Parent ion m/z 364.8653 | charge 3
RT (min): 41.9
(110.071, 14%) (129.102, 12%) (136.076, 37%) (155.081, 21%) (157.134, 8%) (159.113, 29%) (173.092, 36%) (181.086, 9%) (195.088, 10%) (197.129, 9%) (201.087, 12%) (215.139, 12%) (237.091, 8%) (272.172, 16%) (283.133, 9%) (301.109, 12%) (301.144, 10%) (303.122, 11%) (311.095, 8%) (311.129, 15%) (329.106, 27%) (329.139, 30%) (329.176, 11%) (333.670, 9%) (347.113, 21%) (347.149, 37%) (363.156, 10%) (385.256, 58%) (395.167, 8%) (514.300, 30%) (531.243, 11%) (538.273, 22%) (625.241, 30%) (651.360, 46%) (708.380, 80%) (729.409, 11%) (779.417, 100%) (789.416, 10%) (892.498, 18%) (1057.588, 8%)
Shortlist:
#1 AEIAGHEPRI (secure)
Mods: none | Chemical formula: C47H77N15O15 | Calculated mass: 1091.5724 Da | Backbone bonds with an ion: 6 of 9 | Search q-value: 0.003 | Source protein: Spectrin alpha chain, non-erythrocytic 1 (SPTAN1, Q13813) | Precursor neutral mass: 1091.574 Da
Fragment assignments:
(110.071, 14%)[Imm-H] (129.102, 12%)[?] (136.076, 37%)[?] (155.081, 21%)[?] (157.134, 8%)[?] (159.113, 29%)[?] (173.092, 36%)[a2] (181.086, 9%)[?] (195.088, 10%)[int GH] (197.129, 9%)[?] (201.087, 12%)[b2] (215.139, 12%)[?] (237.091, 8%)[?] (272.172, 16%)[?] (283.133, 9%)[?] (301.109, 12%)[?] (301.144, 10%)[?] (303.122, 11%)[?] (311.095, 8%)[?] (311.129, 15%)[?] (329.106, 27%)[?] (329.139, 30%)[?] (329.176, 11%)[?] (333.670, 9%)[?] (347.113, 21%)[?] (347.149, 37%)[?] (363.156, 10%)[?] (385.256, 58%)[y3] (395.167, 8%)[int AGHE] (514.300, 30%)[y4] (531.243, 11%)[?] (538.273, 22%)[?] (625.241, 30%)[?] (651.360, 46%)[y5] (708.380, 80%)[y6] (729.409, 11%)[?] (779.417, 100%)[y7] (789.416, 10%)[?] (892.498, 18%)[y8] (1057.588, 8%)[?]

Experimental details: The sample was taken from Homo sapiens. Frozen tumour tissue was homogenised and lysed in CHAPS. MHC I complexes were immunoprecipitated with W6/32, eluted with acid and peptides desalted on C18 stage tips. Runs used a nanoLC Aurora 25 cm C18 column with a 106 min gradient on an Orbitrap Ascend in DDA mode. Sample details: material: primary tumor tissue (large intestine); clinical group: mucinous adenocarcinoma; extract: HLA class I peptides (W6/32 immunoprecipitation). Digestion: none; peptides measured without protease treatment. The experiment used Orbitrap Ascend as its mass spectrometer.